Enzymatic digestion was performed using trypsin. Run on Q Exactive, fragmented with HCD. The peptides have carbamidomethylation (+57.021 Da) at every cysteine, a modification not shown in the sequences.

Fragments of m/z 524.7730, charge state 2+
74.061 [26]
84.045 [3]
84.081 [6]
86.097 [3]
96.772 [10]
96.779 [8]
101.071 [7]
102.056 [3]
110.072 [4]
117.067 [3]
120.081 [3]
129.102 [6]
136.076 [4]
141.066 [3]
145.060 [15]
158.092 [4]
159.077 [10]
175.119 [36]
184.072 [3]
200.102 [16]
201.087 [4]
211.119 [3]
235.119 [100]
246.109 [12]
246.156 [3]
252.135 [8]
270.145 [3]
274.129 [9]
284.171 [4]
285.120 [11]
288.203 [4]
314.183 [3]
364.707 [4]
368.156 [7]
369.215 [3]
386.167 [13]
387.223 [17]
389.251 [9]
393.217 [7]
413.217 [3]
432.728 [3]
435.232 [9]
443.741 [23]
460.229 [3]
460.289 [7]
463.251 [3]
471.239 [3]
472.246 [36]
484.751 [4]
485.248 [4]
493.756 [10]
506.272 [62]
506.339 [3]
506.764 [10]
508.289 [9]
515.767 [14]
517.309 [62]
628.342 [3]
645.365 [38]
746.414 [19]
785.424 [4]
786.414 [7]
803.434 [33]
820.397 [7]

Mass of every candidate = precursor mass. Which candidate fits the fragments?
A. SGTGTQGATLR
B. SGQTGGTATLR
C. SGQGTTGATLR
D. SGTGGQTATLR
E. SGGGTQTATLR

Candidate A. Matched b and y ions per candidate: 10 for A, 5 for B, 6 for C, 8 for D and 5 for E.

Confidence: 99%
Peak assignments:
Imm-T 74.061
Imm-Q-NH3 84.045
Imm-L/I 86.097
Imm-Q 101.071
a2 117.067
int GT-H2O 141.066
b2 145.060
y1-NH3 158.092
int GT 159.077
y1 175.119
b3 246.109
b4-H2O 285.120
y2 288.203
y6-H2O(2+) 314.183
y7-H2O(2+) 364.707
b5-H2O 386.167
y3 389.251
y8-H2O(2+) 393.217
y9-H2O(2+) 443.741
y4 460.289
y10-H2O(2+) 472.246
parent-H2O(2+) 515.767
y5 517.309
y6-NH3 628.342
y6 645.365
y7 746.414
y8-H2O 785.424
y8-NH3 786.414
y8 803.434